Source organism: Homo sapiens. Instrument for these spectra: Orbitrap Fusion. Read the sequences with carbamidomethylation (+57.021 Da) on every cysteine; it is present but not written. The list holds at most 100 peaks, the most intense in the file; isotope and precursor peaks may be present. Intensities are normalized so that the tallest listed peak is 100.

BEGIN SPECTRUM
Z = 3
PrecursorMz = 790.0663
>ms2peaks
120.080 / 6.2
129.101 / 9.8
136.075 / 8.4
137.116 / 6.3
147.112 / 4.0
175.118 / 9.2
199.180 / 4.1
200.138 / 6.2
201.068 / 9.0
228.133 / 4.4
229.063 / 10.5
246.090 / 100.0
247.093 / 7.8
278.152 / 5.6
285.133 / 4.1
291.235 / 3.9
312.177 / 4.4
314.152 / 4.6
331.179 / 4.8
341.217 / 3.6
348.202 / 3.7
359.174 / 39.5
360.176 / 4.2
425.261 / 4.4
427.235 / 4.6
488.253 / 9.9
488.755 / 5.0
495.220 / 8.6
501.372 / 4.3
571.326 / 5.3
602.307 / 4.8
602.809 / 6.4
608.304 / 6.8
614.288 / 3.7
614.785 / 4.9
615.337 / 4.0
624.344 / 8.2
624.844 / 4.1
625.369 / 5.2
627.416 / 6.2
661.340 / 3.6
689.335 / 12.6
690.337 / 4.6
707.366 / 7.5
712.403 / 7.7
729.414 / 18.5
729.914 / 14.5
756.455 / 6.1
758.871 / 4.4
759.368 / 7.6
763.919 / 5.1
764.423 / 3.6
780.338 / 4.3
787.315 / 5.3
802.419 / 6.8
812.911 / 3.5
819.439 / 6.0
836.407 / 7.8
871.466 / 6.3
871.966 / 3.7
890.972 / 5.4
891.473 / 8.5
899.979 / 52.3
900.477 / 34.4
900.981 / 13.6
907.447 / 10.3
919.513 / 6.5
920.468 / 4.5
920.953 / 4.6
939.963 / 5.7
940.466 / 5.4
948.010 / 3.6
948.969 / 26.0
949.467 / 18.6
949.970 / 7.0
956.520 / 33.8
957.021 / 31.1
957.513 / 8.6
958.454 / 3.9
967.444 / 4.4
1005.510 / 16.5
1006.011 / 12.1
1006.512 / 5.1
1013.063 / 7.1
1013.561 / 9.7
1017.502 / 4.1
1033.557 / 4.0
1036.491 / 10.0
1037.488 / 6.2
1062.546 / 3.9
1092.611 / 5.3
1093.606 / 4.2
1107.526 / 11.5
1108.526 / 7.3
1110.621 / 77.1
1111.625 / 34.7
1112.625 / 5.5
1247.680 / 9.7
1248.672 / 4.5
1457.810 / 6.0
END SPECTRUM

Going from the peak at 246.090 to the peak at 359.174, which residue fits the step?
Peak-to-peak difference 113.084; matches leucine or isoleucine (L/I), residue mass 113.084.

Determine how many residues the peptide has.
21 residues long.

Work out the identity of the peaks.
[(175.118, "y1"), (312.177, "y2"), (425.261, "y3"), (625.369, "y5"), (712.403, "y6"), (1013.561, "y9"), (1110.621, "y10"), (1247.680, "y11"), (624.344, "y11 2+"), (1457.810, "y13"), (729.414, "y13 2+"), (812.911, "y14 2+"), (920.468, "y16 2+"), (948.969, "y17 2+"), (1005.510, "y18 2+"), (246.090, "b2"), (359.174, "b3"), (1092.611, "y10-H2O"), (615.337, "y11-H2O 2+"), (763.919, "y14-H3PO4 2+"), (871.466, "y16-H3PO4 2+"), (899.979, "y17-H3PO4 2+"), (939.963, "y17-H2O 2+"), (956.520, "y18-H3PO4 2+"), (1013.063, "y19-H3PO4 2+"), (229.063, "b2-NH3"), (331.179, "a3"), (200.138, "internal NI-CO"), (228.133, "internal NI"), (341.217, "internal NIL"), (348.202, "internal PLH"), (247.093, "b2 iso1"), (360.176, "b3 iso1"), (624.844, "y11 2+ iso1"), (729.914, "y13 2+ iso1"), (764.423, "y14-H3PO4 2+ iso1"), (871.966, "y16-H3PO4 2+ iso1"), (900.477, "y17-H3PO4 2+ iso1"), (900.981, "y17-H3PO4 2+ iso2"), (940.466, "y17-H2O 2+ iso1"), (949.467, "y17 2+ iso1"), (949.970, "y17 2+ iso2"), (957.021, "y18-H3PO4 2+ iso1"), (957.513, "y18-H3PO4 2+ iso2"), (1006.011, "y18 2+ iso1"), (1006.512, "y18 2+ iso2"), (1093.606, "y10-H2O iso1"), (1111.625, "y10 iso1"), (1112.625, "y10 iso2"), (1248.672, "y11 iso1")]

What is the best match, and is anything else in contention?
MNILGSQS(ph)PLHPSTLSTVIHR
Confidence: confident

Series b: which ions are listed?
b2 and b3.

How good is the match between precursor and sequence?
Error 0.0 ppm vs. calculated m/z 790.0663.

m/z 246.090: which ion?
The peak at m/z 246.090 is b2: the first 2 residues (MN), charge 1+.

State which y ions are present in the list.
y1, y2, y3, y5, y6, y9, y10, y11, y13, y14, y16, y17 and y18.